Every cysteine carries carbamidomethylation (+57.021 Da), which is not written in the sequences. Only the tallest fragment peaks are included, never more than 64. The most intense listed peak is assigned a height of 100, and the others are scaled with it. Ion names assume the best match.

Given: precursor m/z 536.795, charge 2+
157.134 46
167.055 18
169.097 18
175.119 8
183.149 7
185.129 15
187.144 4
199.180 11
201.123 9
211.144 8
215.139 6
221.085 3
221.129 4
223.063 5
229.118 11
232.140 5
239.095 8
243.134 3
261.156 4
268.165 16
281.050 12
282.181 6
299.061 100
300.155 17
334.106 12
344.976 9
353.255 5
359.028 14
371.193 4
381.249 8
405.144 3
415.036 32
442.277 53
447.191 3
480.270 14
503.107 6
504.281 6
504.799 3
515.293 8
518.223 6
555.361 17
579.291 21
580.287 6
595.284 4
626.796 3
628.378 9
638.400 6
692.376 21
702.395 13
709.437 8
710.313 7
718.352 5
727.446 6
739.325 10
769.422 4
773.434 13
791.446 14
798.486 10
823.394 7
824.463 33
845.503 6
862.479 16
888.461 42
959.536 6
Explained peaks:
  175.119 y1 +R
  232.140 y2 +G
  442.277 y4 +PI
  555.361 y5 +I
  702.395 y6 +M[Oxidation]
  773.434 y7 +A
  888.461 y8 +D
  185.129 b2 +AI
  300.155 b3 +D
  371.193 b4 +A
  518.223 b5 +M[Oxidation]
  638.400 y6-CH4SO
  709.437 y7-CH4SO
  824.463 y8-CH4SO
  157.134 a2
  504.799 prec-CH4SO^2+
  268.165 PIG internal
  334.106 DAM[Oxidation] internal
  381.249 IPIG internal
  447.191 IDAM[Oxidation] internal
Rank 1: AIDAM[Oxidation]IPIGR
Conf.: high
Explained intensity: 40% | Bonds covered: 7 of 9 | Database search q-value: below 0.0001 | Source protein: ATP synthase subunit alpha (atpA, O66907) | Position in protein: 153-162 | Taxon: Aquifex aeolicus | Neutral mass: 1071.575 Da | Order not fixed by the main ion series: A1-I2, P7-I8

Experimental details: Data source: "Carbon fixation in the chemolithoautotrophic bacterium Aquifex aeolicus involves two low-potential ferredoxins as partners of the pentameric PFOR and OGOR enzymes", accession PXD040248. Material from Aquifex aeolicus was analysed. Sample details: strain: VF5; material: cells; medium: SME mineral medium with thiosulfate under H2/CO2; time: late exponential phase; extract: total protein extract (5% SDS), S-Trap digestion. Proteins were subjected to digestion with trypsin. Acquired on Q Exactive with HCD.